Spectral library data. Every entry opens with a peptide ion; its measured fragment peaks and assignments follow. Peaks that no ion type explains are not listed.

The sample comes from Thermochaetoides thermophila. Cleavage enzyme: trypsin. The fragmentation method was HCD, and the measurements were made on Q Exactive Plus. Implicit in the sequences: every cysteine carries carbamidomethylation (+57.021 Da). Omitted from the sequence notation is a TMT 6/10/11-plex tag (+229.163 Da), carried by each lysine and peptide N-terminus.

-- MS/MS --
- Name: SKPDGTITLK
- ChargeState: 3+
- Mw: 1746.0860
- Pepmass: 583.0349
| m/z | интенсивность % | отнесение |
| ----- | ----- | ----- |
| 230.169 | 31 | intact tag |
| 337.732 | 11 | b2++ |
| 376.274 | 22 | y1+ |
| 443.772 | 100 | b4++ |
| 489.359 | 15 | y2+ |
| 522.807 | 22 | b6++ |
| 577.032 | 16 | parent-H2O+++ |
| 579.350 | 13 | b7++ |
| 590.405 | 31 | y3+ |
| 629.872 | 13 | b8++ |
| 686.413 | 6 | b9++ |
| 703.489 | 8 | y4+ |
| 715.951 | 5 | y9++ |
| 861.558 | 54 | y6+ |
| 886.536 | 6 | b4+ |
| 1073.638 | 19 | y8+ |
Posterior probability: 0.99

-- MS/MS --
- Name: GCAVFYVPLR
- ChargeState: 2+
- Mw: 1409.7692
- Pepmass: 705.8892
| m/z | интенсивность % | отнесение |
| ----- | ----- | ----- |
| 120.081 | 50 | imm(F) |
| 136.075 | 52 | imm(Y) |
| 175.118 | 100 | y1+ |
| 183.148 | 18 | internal PL-CO |
| 211.144 | 23 | internal PL |
| 230.170 | 100 | intact tag |
| 368.228 | 71 | y3-NH3+ |
| 385.255 | 32 | y3+ |
| 447.222 | 18 | b2+ |
| 518.260 | 33 | b3+ |
| 589.332 | 17 | a4+ |
| 617.327 | 66 | b4+ |
| 764.395 | 94 | b5+ |
| 794.456 | 25 | y6+ |
| 899.465 | 19 | a6+ |
| 927.459 | 100 | b6+ |
| 964.556 | 18 | y8+ |
| 1026.525 | 91 | b7+ |
| 1124.591 | 21 | y9+ |
Posterior probability: 0.99

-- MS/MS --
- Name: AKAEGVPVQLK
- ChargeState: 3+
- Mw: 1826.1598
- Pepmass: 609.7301
| m/z | интенсивность % | отнесение |
| ----- | ----- | ----- |
| 169.133 | 14 | internal VP-CO |
| 197.128 | 11 | internal VP |
| 230.170 | 27 | intact tag |
| 301.207 | 11 | b1+ |
| 325.186 | 11 | internal PVQ |
| 376.275 | 36 | y1+ |
| 407.273 | 24 | y5++ |
| 429.775 | 18 | b4++ |
| 458.286 | 46 | b5++ |
| 489.359 | 34 | y2+ |
| 507.820 | 100 | b6++ |
| 556.347 | 11 | b7++ |
| 600.392 | 10 | y3-NH3+ |
| 603.724 | 6 | parent-H2O+++ |
| 604.055 | 10 | parent-NH3+++ |
| 605.882 | 26 | b8++ |
| 617.417 | 53 | y3+ |
| 669.911 | 19 | b9++ |
| 716.486 | 19 | y4+ |
| 726.456 | 6 | b10++ |
| 813.539 | 83 | y5+ |
| 915.566 | 19 | b5+ |
| 969.627 | 7 | y7+ |
| 986.639 | 20 | a6+ |
| 1014.634 | 36 | b6+ |
Posterior probability: 0.90

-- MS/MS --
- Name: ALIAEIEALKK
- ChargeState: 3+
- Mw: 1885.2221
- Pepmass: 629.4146
| m/z | интенсивность % | отнесение |
| ----- | ----- | ----- |
| 230.170 | 100 | intact tag |
| 301.206 | 37 | b1+ |
| 376.275 | 99 | y1+ |
| 414.291 | 51 | b2+ |
| 459.330 | 41 | y4++ |
| 527.374 | 44 | b3+ |
| 580.393 | 39 | y6++ |
| 598.413 | 23 | b4+ |
| 623.411 | 19 | parent-H2O+++ |
| 644.914 | 19 | y7++ |
| 680.434 | 46 | y8++ |
| 728.458 | 18 | y9-NH3++ |
| 733.534 | 21 | y2+ |
| 736.975 | 43 | y9++ |
| 755.983 | 21 | b10++ |
| 793.519 | 38 | y10++ |
| 840.535 | 20 | b6+ |
| 917.653 | 22 | y4+ |
| 969.582 | 33 | b7+ |
| 1046.697 | 18 | y5+ |
Posterior probability: 0.99

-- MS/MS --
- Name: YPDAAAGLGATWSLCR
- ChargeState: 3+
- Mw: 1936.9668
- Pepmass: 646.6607
| m/z | интенсивность % | отнесение |
| ----- | ----- | ----- |
| 143.118 | 5 | internal GL-CO |
| 159.091 | 10 | imm(W) |
| 171.112 | 5 | internal GL |
| 175.118 | 10 | y1+ |
| 228.133 | 4 | internal GLG |
| 230.112 | 3 | internal GAT |
| 230.170 | 9 | intact tag |
| 318.122 | 5 | y2-NH3+ |
| 335.148 | 7 | y2+ |
| 365.237 | 3 | a1+ |
| 393.232 | 13 | b1+ |
| 448.232 | 7 | y3+ |
| 535.264 | 30 | y4+ |
| 605.312 | 23 | b3+ |
| 676.349 | 48 | b4+ |
| 719.393 | 5 | a5+ |
| 721.344 | 34 | y5+ |
| 747.386 | 57 | b5+ |
| 790.429 | 4 | a6+ |
| 818.423 | 20 | b6+ |
| 822.391 | 35 | y6+ |
| 875.444 | 100 | b7+ |
| 893.428 | 20 | y7+ |
| 932.438 | 13 | y8-H2O+ |
| 950.449 | 80 | y8+ |
| 988.528 | 6 | b8+ |
| 1045.545 | 6 | b9+ |
| 1063.535 | 6 | y9+ |
| 1120.554 | 14 | y10+ |
Posterior probability: 0.99

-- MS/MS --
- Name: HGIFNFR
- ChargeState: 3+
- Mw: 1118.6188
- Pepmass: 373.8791
| m/z | интенсивность % | отнесение |
| ----- | ----- | ----- |
| 110.071 | 4 | imm(H) |
| 112.087 | 3 | imm(R-NH3) |
| 120.081 | 88 | imm(F) |
| 158.092 | 11 | y1-NH3+ |
| 175.119 | 30 | y1+ |
| 184.118 | 81 | b1++ |
| 212.629 | 12 | b2++ |
| 230.170 | 35 | intact tag |
| 234.123 | 14 | internal FN-CO |
| 262.118 | 18 | internal FN |
| 305.160 | 21 | y2-NH3+ |
| 322.186 | 20 | y2+ |
| 339.233 | 16 | a1+ |
| 367.228 | 39 | b1+ |
| 396.255 | 8 | a2+ |
| 419.203 | 20 | y3-NH3+ |
| 424.250 | 100 | b2+ |
| 436.229 | 44 | y3+ |
| 509.339 | 18 | a3+ |
| 537.334 | 20 | b3+ |
| 566.271 | 8 | y4-NH3+ |
| 583.298 | 83 | y4+ |
| 696.382 | 4 | y5+ |
| 753.403 | 5 | y6+ |
Posterior probability: 0.99